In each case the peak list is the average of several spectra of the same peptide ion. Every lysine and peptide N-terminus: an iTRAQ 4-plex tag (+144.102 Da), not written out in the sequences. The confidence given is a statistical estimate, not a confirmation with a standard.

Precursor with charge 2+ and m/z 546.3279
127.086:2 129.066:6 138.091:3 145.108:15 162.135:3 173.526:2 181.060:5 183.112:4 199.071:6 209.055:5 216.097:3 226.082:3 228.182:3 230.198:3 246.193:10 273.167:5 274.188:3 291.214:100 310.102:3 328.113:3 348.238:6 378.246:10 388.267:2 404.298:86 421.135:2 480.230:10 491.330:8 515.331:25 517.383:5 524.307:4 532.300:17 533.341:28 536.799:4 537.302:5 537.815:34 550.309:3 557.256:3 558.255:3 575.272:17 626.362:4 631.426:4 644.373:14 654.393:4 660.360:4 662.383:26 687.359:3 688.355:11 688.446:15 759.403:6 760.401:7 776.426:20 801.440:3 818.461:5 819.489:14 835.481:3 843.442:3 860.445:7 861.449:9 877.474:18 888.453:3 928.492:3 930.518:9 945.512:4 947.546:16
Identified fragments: 291.214: y1 +K; 404.298: y2 +I; 517.383: y3 +I; 631.426: y4 +N; 688.446: y5 +G; 819.489: y6 +M; 273.167: b1 +Q; 575.272: b4 +MGN; 688.355: b5 +I; 801.440: b6 +I; 274.188: y1-NH3; 557.256: b4-H2O; 660.360: a5; 537.815: precursor-NH3++; 145.108: tag ion
Sequence: QMGNIIK 0.99
Mods: only the fixed ones | Elemental formula: C42[13C]6H86N12[15N]2O12S | Cleavages seen: 6 of 6 | Order not fixed by the main ion series: none

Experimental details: Species of origin: Plasmodium falciparum. Fragmentation mode: HCD.